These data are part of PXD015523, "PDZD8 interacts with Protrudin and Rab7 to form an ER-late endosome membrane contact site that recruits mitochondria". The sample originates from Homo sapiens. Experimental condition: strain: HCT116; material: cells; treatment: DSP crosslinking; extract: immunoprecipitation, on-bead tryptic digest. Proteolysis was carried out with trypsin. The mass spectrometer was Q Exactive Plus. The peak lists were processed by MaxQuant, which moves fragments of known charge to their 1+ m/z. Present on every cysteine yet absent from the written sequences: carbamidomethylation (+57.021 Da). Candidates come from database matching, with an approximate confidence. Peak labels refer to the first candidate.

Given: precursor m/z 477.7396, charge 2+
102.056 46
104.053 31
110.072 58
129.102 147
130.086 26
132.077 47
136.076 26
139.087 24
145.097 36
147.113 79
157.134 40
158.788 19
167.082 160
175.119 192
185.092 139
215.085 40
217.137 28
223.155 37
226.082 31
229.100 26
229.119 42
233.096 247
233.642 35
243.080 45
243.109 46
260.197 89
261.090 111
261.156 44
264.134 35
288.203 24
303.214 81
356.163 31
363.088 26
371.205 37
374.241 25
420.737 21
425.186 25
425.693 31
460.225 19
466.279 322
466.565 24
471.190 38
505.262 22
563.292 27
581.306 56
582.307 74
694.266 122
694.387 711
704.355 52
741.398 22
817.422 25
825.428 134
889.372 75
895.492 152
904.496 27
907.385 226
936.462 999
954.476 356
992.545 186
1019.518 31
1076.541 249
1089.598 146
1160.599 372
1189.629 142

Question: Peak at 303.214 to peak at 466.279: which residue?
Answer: The match is tyrosine (Y): gap 163.065, residue mass 163.063.

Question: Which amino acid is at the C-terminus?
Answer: It is arginine (R).

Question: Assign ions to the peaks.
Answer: {"a1": 102.056, "M immonium": 104.053, "Y immonium": 136.076, "y1": 175.119, "a2": 233.096, "b2-H2O": 243.080, "b2": 261.090, "y2": 303.214, "b3-H2O": 356.163, "y3": 466.279, "b4-H2O": 471.190, "y4-H2O": 563.292, "y4": 581.306, "y5": 694.387, "y6": 825.428, "parent": 954.476}

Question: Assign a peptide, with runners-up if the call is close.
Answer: EMLDYKR - confident, 99%

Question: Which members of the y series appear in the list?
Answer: y1, y2, y3, y4, y5 and y6.

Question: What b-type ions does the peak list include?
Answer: b2.